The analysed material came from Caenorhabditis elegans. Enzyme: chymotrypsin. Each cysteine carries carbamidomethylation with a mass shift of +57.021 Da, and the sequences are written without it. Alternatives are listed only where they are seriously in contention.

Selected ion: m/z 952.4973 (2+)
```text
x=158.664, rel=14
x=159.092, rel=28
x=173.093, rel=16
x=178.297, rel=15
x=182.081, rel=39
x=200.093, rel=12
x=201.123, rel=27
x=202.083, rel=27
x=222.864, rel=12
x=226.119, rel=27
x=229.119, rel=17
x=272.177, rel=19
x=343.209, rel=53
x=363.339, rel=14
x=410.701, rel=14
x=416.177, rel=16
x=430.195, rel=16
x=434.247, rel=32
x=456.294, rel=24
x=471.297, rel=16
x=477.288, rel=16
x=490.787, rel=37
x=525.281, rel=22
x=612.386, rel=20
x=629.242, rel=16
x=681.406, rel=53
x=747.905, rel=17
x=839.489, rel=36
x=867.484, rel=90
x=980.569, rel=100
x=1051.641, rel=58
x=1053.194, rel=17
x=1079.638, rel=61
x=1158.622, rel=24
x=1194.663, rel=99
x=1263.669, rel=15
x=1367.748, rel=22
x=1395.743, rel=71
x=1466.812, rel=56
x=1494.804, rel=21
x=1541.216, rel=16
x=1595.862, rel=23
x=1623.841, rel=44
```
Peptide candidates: {"SVRIPQWIVDSNVEVY": "99%"}
Mods: none; Molecular formula: C87H134N22O26; Theoretical neutral mass: 1902.9840 Da; Error: -2.1 ppm; Cleavages seen: 11 of 15; Protein match: Vitellogenin-6 (vit-6, P18948); Taxon: Caenorhabditis elegans; Neutral mass: 1902.980 Da; Cleavage: one end was not made by the enzyme
Matched peaks: b(8) (980.569); b(10) (1194.663); b(7) (867.484); b(12) (1395.743); b(9) (1079.638); a(9) (1051.641); a(13) (1466.812); b(3) (343.209); b(6) (681.406); b(14) (1623.841); y(1) (182.081); b(8)^2 (490.787); a(7) (839.489); W immonium (159.092); internal VE-CO (201.123); internal SN (202.083); internal PQ (226.119); b(4) (456.294); a(14) (1595.862); a(12) (1367.748); internal IPQW (525.281); b(13) (1494.804); internal VE (229.119); b(13)^2 (747.905); internal SNVE (430.195); internal VDSN (416.177)